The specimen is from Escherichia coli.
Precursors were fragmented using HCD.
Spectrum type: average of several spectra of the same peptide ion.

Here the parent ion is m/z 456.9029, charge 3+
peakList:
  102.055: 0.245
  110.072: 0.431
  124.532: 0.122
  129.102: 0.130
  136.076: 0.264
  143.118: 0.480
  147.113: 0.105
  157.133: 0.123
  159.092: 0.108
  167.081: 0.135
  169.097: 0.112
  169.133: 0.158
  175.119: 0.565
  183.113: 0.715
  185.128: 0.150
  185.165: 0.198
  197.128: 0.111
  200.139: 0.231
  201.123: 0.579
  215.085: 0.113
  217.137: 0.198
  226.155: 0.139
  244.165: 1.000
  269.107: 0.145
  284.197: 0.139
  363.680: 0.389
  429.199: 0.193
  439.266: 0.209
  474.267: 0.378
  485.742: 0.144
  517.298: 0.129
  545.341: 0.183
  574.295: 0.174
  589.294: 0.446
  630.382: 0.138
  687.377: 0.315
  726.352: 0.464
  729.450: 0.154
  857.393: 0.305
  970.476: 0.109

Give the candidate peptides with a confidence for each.
1. EVAVIMHDGLER [0.99]

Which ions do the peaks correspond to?
a(1) 102.055, imm H 110.072, y(1) 175.119, a(2) 201.123, internal-MH 269.107, internal-AVI 284.197, y(6) 2+ 363.680, y(7) 2+ 429.199, y(4) 474.267, y(8) 2+ 485.742, y(5) 589.294, y(6) 726.352, y(7) 857.393, y(8) 970.476